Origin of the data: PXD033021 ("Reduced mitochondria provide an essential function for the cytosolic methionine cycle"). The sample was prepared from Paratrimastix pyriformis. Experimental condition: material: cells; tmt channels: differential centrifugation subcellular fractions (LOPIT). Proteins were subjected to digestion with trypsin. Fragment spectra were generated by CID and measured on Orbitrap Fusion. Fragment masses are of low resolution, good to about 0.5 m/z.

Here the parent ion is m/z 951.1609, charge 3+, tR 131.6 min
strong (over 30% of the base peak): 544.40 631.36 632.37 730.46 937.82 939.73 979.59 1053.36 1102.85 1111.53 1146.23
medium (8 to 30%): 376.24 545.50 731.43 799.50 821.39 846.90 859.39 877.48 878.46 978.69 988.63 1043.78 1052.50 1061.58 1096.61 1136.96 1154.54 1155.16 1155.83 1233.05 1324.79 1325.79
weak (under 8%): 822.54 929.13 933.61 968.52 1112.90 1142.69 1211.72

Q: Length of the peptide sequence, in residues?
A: Length: 23 residues.

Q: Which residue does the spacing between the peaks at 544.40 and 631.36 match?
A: Subtraction gives 86.96, which matches the residue mass of serine (S) (87.03).

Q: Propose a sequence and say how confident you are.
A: [TMT6plex]-YSGGGAVFQDLGNTNYTFVSPAK[TMT6plex] - near certain, 99%

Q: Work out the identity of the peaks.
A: y1 +K[TMT6plex] = 376.24 | y3 +PA = 544.40 | y4 +S = 631.36 | y5 +V = 730.46 | y6 +F = 877.48 | y7 +T = 978.69 | y14++ = 878.46 | b7 = 821.39 | b8 +F = 968.52 | b9 +Q = 1096.61 | b10 +D = 1211.72 | b11 +L = 1324.79 | b16++ = 937.82 | b18++ +TF = 1061.58 | b19++ +V = 1111.53 | b20++ +S = 1154.54 | y15-H2O++ = 933.61 | b15-H2O++ = 846.90 | b18-H2O++ = 1052.50 | y3 isotope = 545.50 | y4 isotope = 632.37 | y5 isotope = 731.43 | b7 isotope = 822.54 | b11 isotope = 1325.79